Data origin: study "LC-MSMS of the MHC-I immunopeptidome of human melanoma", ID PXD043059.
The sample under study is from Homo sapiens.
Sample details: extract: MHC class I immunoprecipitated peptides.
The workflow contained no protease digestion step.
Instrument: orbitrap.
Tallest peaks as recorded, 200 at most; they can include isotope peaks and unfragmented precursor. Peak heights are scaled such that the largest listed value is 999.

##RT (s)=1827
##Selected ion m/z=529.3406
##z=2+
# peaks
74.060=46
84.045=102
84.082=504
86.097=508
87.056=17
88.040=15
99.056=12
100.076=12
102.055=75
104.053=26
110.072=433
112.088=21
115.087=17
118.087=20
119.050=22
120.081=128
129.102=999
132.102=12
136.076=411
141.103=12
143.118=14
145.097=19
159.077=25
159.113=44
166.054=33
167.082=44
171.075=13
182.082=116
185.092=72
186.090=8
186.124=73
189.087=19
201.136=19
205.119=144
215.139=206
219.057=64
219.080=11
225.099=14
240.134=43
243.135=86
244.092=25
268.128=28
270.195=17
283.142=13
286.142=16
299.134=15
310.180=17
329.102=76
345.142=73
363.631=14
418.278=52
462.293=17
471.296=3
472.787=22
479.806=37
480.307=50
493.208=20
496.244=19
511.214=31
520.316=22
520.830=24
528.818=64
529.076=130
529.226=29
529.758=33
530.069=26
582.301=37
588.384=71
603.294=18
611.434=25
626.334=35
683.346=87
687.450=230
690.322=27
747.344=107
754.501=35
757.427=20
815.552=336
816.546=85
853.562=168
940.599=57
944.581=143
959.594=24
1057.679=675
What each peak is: 118.087: y1, 205.119: y2, 588.384: y5, 687.450: y6, 815.552: y7, 944.581: y8, 243.135: b2, 754.501: b6, 853.562: b7, 940.599: b8, 100.076: y1-H2O, 418.278: b7-H2O++, 462.293: b8-NH3++, 215.139: a2, 520.830: precursor-NH3++, 1057.679: precursor, 84.045: imm(E-H2O), 84.082: imm(K-NH3), 86.097: imm(L/I), 102.055: imm(E), 112.088: imm(R-NH3)
Sequences that fit:
* LEKVRKVSV (very strong, 99%)
Modified residues: none | Precursor mass error: +1.1 ppm | Backbone bonds with an ion: 7 of 8 | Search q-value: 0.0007 | Taxon: Homo sapiens | Precursor neutral mass: 1056.667 Da | Order not fixed by the main ion series: R5-K6